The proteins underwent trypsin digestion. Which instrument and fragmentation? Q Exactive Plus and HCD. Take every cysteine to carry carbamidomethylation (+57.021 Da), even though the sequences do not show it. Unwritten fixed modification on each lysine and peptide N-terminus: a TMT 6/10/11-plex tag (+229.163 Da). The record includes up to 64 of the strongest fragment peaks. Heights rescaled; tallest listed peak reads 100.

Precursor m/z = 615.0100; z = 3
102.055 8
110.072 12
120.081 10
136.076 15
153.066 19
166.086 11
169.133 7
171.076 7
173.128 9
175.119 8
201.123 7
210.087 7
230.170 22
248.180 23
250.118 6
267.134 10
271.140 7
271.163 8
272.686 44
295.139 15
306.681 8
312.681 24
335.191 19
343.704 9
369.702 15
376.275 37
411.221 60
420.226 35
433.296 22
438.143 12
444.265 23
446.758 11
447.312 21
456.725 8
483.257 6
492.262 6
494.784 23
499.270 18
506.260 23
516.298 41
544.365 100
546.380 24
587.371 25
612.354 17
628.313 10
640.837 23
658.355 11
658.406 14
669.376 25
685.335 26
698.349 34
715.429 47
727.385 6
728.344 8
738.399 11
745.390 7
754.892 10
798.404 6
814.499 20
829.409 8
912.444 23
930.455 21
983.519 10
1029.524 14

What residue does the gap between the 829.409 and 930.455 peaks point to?
With a residue mass of 101.048, threonine (T) matches the gap of 101.046.

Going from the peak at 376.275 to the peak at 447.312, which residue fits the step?
The interval measures 71.037 and matches alanine (A), residue mass 71.037.

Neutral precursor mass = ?
1842.008 Da, where the mass equals 3 times (m/z − 1.00728).

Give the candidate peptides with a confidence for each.
DVPAGCTVVGNPAK
Match probability: 99%

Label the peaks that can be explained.
230.170: cleaved tag, 271.140: internal-VGN, 272.686: y3++, 376.275: y1, 444.265: b2, 447.312: y2, 544.365: y3, 612.354: b4, 658.406: y4, 669.376: b5, 715.429: y5, 814.499: y6, 829.409: b6, 912.444: b7-H2O, 930.455: b7, 1029.524: b8

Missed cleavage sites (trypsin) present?
No missed cleavages.

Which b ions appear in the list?
b2, b4, b5, b6, b7 and b8.

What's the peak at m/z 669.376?
For m/z 669.376, the assignment is b5: the first 5 residues (DVPAG), charge 1+.